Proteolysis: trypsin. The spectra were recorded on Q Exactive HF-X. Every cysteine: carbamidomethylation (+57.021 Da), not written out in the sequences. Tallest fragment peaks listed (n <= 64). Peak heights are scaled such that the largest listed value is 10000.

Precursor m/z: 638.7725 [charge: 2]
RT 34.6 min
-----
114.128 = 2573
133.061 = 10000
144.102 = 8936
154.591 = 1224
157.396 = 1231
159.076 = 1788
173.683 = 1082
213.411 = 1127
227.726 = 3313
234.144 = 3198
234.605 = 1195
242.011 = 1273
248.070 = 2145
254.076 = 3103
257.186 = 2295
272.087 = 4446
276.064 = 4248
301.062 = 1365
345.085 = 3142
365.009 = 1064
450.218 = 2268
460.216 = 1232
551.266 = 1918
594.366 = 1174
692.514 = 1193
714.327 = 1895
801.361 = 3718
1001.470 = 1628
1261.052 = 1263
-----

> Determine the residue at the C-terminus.
The residue is lysine (K).

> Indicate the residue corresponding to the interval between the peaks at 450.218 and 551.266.
The gap comes to 101.048. The residue that fits is threonine (T), residue mass 101.048.

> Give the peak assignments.
276.064 b2
801.361 y7
234.144 y2
345.085 b3-H2O
450.218 y4
248.070 a2
551.266 y5
714.327 y6
1001.470 y9

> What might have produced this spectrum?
{"DCSLSYTSESK": "99%"}

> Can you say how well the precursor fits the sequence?
theoretical_mz=638.7717; error=+1.2 ppm.

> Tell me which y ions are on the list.
y2, y4, y5, y6, y7 and y9.